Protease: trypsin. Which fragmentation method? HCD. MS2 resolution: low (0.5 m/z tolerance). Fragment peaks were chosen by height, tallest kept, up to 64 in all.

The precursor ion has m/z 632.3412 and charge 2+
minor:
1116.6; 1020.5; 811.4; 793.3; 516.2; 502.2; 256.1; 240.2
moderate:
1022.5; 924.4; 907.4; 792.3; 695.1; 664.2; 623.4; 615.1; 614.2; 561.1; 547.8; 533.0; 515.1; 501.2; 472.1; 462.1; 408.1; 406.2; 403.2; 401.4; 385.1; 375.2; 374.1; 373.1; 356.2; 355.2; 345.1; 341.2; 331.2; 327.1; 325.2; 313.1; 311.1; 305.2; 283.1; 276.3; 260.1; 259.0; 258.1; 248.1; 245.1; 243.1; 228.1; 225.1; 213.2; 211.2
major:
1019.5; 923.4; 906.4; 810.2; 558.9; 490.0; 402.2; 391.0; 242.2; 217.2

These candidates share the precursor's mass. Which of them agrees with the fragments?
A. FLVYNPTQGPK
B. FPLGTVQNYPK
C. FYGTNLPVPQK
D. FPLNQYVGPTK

The peptide is FPLNQYVGPTK (D). The number of matched b and y ions is 4 for A, 10 for B, 5 for C and 12 for D.

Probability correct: 0.99
Peak identities: 217.2 a2, 245.1 b2, 248.1 y2, 327.1 y3-H2O, 345.1 y3, 385.1 y4-NH3, 402.2 y4, 403.2 y4 M+1, 472.1 b4, 501.2 y5, 502.2 y5 M+1, 558.9 y10^2, 623.4 prec-H2O^2, 664.2 y6, 792.3 y7, 906.4 y8, 907.4 y8 M+1, 1019.5 y9, 1020.5 y9 M+1, 1116.6 y10